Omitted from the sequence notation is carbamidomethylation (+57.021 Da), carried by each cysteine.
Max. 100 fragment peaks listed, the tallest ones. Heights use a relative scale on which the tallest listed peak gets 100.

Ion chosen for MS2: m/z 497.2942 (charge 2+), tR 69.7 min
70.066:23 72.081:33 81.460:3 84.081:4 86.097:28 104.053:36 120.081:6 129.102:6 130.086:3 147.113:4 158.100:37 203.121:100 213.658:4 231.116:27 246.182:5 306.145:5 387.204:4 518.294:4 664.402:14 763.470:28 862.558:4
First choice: MVVASFLVK (prob. 0.99)
Modified residues: none; Formula: C47H80N10O11S; Monoisotopic mass: 992.5729 Da; Error: +1.0 ppm; Cleavages seen: 4 of 8; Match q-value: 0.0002; Precursor neutral mass: 992.574 Da
Peak annotations:
imm. V 72.081
imm. K-NH3 84.081
imm. L/I 86.097
imm. M 104.053
imm. F 120.081
y1-H2O 129.102
y1-NH3 130.086
y1 147.113
a2 203.121
b2 231.116
y2 246.182
int ASF 306.145
y6 664.402
y7 763.470

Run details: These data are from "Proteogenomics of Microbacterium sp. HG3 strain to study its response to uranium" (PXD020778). The sample originates from Microbacterium sp. Experimental condition: strain: HG3. Protease for the digest: trypsin. The mass spectrometer was Q Exactive HF.